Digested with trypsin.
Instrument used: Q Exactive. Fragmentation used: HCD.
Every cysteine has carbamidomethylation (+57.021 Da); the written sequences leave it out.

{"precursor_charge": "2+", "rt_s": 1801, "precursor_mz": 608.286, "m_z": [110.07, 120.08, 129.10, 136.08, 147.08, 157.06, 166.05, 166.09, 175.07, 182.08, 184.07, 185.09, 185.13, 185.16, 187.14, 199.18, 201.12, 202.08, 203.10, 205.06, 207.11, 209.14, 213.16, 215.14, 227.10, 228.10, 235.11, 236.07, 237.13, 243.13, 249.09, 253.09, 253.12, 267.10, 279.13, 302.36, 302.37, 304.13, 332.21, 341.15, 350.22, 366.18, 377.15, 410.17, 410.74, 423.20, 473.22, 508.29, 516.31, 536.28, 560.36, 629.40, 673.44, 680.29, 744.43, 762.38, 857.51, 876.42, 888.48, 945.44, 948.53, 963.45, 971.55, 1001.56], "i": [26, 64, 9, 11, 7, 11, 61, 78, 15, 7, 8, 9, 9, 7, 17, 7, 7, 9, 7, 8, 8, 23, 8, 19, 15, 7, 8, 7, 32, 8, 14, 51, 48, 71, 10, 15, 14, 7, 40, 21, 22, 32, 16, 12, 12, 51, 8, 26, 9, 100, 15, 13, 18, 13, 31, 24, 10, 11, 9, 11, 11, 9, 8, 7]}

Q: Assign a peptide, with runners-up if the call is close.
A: DHIGLPENSSF
Probability: 0.99

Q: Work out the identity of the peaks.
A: [(110.07, "imm(H)"), (120.08, "imm(F)"), (147.08, "internal SS-CO"), (157.06, "internal SS-H2O"), (166.09, "y_1"), (175.07, "internal SS"), (184.07, "internal NS-H2O"), (202.08, "internal NS"), (227.10, "internal PE"), (235.11, "y_2-H2O"), (253.09, "b_2"), (253.12, "y_2"), (341.15, "internal PEN"), (366.18, "b_3"), (423.20, "b_4"), (473.22, "b_9-H2O++"), (508.29, "a_5"), (536.28, "b_5"), (680.29, "y_6"), (762.38, "b_7"), (876.42, "b_8"), (945.44, "b_9-H2O"), (963.45, "b_9")]

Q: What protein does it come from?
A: Coiled coil domain protein (ceg25, A0A378K4X2), residues 37 to 47.

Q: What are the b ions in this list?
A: b2, b3, b4, b5, b7, b8 and b9.

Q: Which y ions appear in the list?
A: y1, y2 and y6.

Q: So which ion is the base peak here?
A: At m/z 536.28 the ion is b_5, which denotes the first 5 residues (DHIGL), charge 1+.